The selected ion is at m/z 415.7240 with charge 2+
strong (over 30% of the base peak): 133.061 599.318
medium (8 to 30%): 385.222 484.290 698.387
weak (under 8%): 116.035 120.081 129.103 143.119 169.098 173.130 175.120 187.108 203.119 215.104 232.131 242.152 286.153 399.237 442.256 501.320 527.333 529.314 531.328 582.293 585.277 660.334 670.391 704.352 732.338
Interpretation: RIDVDVN [0.95]
Calculated monoisotopic mass: 829.4294 Da
Mass error: +4.9 ppm
Share of listed intensity explained: 82%
Backbone bonds with an ion: 4 of 6
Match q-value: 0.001
Order not fixed by the main ion series: R1-D3
Peak labels:
- b5, 599.318
- y1, 133.061
- b6, 698.387
- b3, 385.222
- b4, 484.290
- a6, 670.391
- b5-17, 582.293
- y2-17, 215.104
- y2, 232.131
- y1-17, 116.035

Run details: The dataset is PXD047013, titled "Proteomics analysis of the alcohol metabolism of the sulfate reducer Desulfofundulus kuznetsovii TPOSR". Sample: Desulfofundulus sp. TPOSR. Recorded for this sample: strain: TPOSR (DSM 110707); genome: GCF_011393055.1; material: cells; time: mid-exponential phase. Peptides were produced with trypsin as the protease. MS2 spectra: HCD, acquired on Orbitrap Exploris 480.